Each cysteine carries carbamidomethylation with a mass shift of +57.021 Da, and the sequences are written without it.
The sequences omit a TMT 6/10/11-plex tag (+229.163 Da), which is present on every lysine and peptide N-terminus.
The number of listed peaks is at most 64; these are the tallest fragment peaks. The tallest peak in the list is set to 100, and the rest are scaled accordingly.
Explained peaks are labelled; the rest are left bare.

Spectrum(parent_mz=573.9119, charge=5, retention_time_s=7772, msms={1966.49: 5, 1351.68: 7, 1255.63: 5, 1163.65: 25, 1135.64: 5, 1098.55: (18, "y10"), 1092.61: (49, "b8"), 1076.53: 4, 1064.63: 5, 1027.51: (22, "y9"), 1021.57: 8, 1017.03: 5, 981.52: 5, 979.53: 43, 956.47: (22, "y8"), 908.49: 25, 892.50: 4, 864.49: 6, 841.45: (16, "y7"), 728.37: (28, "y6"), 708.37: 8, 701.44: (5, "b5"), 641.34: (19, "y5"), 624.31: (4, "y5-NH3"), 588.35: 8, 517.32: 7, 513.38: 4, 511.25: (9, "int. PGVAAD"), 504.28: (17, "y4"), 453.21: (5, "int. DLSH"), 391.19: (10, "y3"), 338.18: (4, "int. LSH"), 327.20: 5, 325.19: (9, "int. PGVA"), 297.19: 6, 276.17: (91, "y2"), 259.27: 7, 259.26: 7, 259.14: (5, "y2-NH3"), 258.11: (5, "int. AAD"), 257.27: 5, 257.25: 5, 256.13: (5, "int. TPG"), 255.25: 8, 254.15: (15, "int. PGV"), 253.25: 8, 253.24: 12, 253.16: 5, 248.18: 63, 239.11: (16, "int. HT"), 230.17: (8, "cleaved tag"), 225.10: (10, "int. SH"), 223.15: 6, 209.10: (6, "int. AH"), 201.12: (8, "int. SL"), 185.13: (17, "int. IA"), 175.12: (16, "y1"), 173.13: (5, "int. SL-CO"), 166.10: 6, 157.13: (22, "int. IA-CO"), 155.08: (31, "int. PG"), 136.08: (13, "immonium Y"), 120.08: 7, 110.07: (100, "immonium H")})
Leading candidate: IASLSLYDIAHTPGVAADLSHIDTR
Confidence in the match: very strong, 98%
Not ruled out: none in contention
Mods: only the fixed ones | Monoisotopic mass: 2864.5235 Da | Precursor error: -0.1 ppm | Intensity explained: 65% | Protein: Malate dehydrogenase (MGAL_10B042068, A0A8B6C2Y2) | Position in protein: 54-78 | Species: Mytilus galloprovincialis | Neutral mass: 2864.523 Da

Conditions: The sample was taken from Mytilus galloprovincialis. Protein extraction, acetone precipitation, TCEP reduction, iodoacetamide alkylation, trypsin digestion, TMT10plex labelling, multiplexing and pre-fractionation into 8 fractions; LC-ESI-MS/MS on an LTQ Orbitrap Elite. The protein sample was treated with trypsin for digestion. The data come from LTQ Orbitrap Elite.